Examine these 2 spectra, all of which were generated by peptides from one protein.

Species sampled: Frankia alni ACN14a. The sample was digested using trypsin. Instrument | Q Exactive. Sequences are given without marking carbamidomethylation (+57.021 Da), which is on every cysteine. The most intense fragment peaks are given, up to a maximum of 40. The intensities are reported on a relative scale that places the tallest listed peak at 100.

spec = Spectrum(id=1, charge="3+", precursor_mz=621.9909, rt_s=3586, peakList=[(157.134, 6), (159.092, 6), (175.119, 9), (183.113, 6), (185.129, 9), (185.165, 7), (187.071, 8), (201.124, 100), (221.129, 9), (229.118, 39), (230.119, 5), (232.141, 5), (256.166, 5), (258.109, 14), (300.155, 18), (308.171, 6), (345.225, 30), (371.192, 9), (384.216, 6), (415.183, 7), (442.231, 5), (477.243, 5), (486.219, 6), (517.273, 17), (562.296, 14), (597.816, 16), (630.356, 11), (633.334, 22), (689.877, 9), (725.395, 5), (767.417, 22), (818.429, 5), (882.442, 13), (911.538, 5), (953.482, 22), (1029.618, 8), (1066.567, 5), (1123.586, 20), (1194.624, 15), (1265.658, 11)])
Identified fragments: internal LA-CO 157.134, y(1) 175.119, internal LA 185.129, internal AD 187.071, a(2) 201.124, b(2) 229.118, y(2) 232.141, internal ALA 256.166, internal ADA 258.109, b(3) 300.155, internal HLG 308.171, y(3) 345.225, internal LADA 371.192, y(7)++ 384.216, b(4) 415.183, y(9)++ 477.243, b(5) 486.219, y(5) 517.273, y(11)++ 562.296, y(12)++ 597.816, y(6) 630.356, y(13)++ 633.334, y(14)++ 689.877, y(15)++ 725.395, y(7) 767.417, y(17)++ 818.429, y(8) 882.442, y(9) 953.482, y(10) 1066.567, y(11) 1123.586, y(12) 1194.624, y(13) 1265.658
Hits:
1) DLADALAAGLADHLGDIGR	very high, 99%

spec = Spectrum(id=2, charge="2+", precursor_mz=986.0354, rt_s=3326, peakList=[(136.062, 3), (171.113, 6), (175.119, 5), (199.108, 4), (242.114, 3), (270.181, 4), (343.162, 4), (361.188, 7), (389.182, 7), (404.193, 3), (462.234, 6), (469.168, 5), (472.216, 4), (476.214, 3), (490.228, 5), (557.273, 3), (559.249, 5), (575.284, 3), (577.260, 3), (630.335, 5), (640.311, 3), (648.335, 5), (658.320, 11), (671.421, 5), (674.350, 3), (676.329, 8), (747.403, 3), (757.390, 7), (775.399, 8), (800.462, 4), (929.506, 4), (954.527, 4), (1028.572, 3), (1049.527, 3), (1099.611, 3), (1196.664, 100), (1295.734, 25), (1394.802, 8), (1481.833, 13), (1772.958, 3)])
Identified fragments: a(2) 171.113, y(1) 175.119, b(2) 199.108, internal PSG 242.114, internal GLV 270.181, b(4) 343.162, internal PSGF 389.182, a(5) 462.234, b(5)-H2O 472.216, internal PSGFS 476.214, b(5) 490.228, b(6)-H2O 559.249, internal PSGFSV 575.284, b(6) 577.260, a(7) 648.335, b(7)-H2O 658.320, y(6) 671.421, b(7) 676.329, a(8) 747.403, b(8)-H2O 757.390, b(8) 775.399, y(7) 800.462, y(8) 929.506, y(9) 1028.572, y(10) 1099.611, y(11) 1196.664, y(12) 1295.734, y(13) 1394.802, y(14) 1481.833, y(17) 1772.958
Hits:
1) TPSGFSVVPAVEEGLVVQR	very high, 99%

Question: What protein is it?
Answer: Uncharacterized protein (FRAAL5860, Q0RDH7).

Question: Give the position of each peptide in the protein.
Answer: DLADALAAGLADHLGDIGR (142-160), TPSGFSVVPAVEEGLVVQR (186-204).

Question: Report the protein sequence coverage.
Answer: Coverage by residue: 38 of 357 (11%).